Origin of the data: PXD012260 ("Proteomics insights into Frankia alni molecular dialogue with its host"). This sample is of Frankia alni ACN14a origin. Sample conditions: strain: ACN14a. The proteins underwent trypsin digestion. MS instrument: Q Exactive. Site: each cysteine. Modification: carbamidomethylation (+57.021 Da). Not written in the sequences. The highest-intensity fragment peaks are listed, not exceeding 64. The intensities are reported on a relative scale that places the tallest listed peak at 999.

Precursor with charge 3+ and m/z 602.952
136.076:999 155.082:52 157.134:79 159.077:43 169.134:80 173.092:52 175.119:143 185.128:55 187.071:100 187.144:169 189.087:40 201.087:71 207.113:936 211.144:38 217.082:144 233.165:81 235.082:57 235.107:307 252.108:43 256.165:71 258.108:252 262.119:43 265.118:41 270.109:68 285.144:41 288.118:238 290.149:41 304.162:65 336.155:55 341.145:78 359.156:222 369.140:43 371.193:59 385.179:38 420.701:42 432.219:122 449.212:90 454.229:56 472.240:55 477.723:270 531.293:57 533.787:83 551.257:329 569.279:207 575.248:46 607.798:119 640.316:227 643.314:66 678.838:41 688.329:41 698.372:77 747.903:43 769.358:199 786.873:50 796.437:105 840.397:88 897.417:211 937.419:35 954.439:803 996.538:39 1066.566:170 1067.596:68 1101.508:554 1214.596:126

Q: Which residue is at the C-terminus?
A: Arginine, i.e. R.

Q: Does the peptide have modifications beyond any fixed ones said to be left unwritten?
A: Nope.

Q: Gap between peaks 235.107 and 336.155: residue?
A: The two peaks differ by 101.048; this matches threonine (T), residue mass 101.048.

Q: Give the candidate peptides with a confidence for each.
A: AYTDAALFGGAEAHQER
Estimated probability: 0.99

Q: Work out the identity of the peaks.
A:
136.076	immonium Y
207.113	a2+
954.439	y9+
1101.508	y10+
551.257	y10++
235.107	b2+
477.723	y9++
258.108	int(QE)
288.118	int(TDA)
640.316	y5+
359.156	int(TDAA)
897.417	y8+
569.279	y4+
769.358	y6+
217.082	int(TD)
175.119	y1+
1214.596	y11+
432.219	y3+
607.798	y11++
187.071	int(DA)
449.212	y8++
840.397	y7+
157.134	int(AL-CO)
256.165	int(AAL)
201.087	int(AE)
270.109	int(TDA-H2O)
643.314	y12++
304.162	y2+
371.193	int(DAAL)
336.155	b3+
185.128	int(AL)
173.092	int(AE-CO)
786.873	y15++
575.248	b6-H2O+
262.119	int(FGG)
159.077	int(DA-CO)
420.701	y7++
285.144	y4++
265.118	int(YT)
678.838	y13++
189.087	int(TD-CO)
385.179	y6++
937.419	y9-NH3+

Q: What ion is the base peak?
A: Identity of m/z 136.076: immonium Y - the immonium ion of tyrosine.